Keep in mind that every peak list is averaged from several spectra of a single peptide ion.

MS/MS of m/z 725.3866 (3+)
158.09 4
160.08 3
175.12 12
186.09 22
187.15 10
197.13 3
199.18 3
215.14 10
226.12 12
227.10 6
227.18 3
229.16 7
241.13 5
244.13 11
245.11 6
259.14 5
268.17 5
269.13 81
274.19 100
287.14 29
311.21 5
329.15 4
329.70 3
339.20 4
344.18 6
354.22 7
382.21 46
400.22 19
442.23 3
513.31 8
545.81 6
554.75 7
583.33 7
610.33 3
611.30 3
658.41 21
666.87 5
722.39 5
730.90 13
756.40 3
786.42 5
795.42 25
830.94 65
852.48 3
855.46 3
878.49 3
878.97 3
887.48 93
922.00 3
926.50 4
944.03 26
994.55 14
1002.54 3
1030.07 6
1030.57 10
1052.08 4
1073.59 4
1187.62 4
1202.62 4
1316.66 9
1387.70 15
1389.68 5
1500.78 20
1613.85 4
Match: AATILAE[Carboxy]QLEAFVDLRDVR
Conf.: near certain
PTMs: carboxylation on E7; Molecular formula: C95H156N26O32; Intensity explained: 26%; Bonds covered: 8 of 18; Source protein: DNA-directed RNA polymerase subunit alpha (rpoA, P0A7Z4); Protein's organism: Escherichia coli; Order not fixed by the main ion series: A1-T3, I4-E7, A11-D14, L15-D17
Annotation:
175.12  y1
274.19  y2
658.41  y5
329.70  y5++
545.81  y9++
610.33  y10++
666.87  y11++
730.90  y12++
244.13  b3
158.09  y1-NH3
756.40  y6-NH3
1002.54  y8-NH3
1073.59  y9-NH3
1202.62  y10-NH3
722.39  y12-NH3++
226.12  b3-H2O
339.20  b4-H2O
442.23  internal QLEA

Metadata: The biological material was derived from Escherichia coli. How were the ions fragmented? By HCD.